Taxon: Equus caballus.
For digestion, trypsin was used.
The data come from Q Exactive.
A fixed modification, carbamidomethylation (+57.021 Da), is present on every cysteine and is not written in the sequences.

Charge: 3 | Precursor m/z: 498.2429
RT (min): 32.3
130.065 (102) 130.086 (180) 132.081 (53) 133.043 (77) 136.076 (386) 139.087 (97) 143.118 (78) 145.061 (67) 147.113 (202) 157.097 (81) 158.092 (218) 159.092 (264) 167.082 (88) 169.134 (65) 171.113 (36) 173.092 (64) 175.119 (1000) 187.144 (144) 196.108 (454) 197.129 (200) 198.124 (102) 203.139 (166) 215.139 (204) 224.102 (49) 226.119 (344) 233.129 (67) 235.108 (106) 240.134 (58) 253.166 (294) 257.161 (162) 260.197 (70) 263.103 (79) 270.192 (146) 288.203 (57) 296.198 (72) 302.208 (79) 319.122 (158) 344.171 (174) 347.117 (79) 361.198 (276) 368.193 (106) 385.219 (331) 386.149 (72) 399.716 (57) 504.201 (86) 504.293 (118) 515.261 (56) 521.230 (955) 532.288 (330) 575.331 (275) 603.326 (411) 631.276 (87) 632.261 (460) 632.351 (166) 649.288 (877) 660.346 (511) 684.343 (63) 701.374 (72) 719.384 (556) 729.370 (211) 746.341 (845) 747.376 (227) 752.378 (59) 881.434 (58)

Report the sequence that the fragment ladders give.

The precursor appears at m/z 498.2429 with charge 3+; its neutral mass is 1491.707 Da.

Here is the y series, read from the C-terminus and starting from water plus a proton (19.018):
y1 175.119: +156.101 = R
y2 361.198: +186.079 = W
y3 521.230: +160.032 = C(+57.02)
y4 649.288: +128.058 = Q
y5 746.341: +97.053 = P
The gap from the last y ion to the whole peptide (MH+) is 746.37, which corresponds to an unread stretch

For the b series, read from the N-terminus and start from a proton (1.007):
b2 270.192: +269.185 = a gap, perhaps L/I + R
b3 385.219: +115.027 = D
b4 532.288: +147.069 = F
b5 603.326: +71.038 = A
b6 660.346: +57.020 = G
b7 747.376: +87.030 = S

From these steps alone: [gap 269.185]DFAGSPQCWR.

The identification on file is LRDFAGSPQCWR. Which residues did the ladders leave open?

269.185 = LR (calculated 269.185)
Peptide mass: 1491.704 Da (calculated).

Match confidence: 99%
Labelled peaks: Imm-C(cam) = 133.043, int GS = 145.061, y(1)-NH3 = 158.092, Imm-W = 159.092, y(1) = 175.119, int PQ-CO = 198.124, int PQ = 226.119, int DF-CO = 235.108, b(2)-NH3 = 253.166, int DF = 263.103, b(2) = 270.192, int CW-CO = 319.122, y(2)-NH3 = 344.171, int CW = 347.117, y(2) = 361.198, b(3)-NH3 = 368.193, b(3) = 385.219, int PQC = 386.149, y(3)-NH3 = 504.201, a(4) = 504.293, b(4)-NH3 = 515.261, y(3) = 521.230, b(4) = 532.288, a(5) = 575.331, b(5) = 603.326, y(4)-H2O = 631.276, y(4)-NH3 = 632.261, a(6) = 632.351, y(4) = 649.288, b(6) = 660.346, a(7) = 719.384, b(7)-H2O = 729.370, y(5) = 746.341, b(7) = 747.376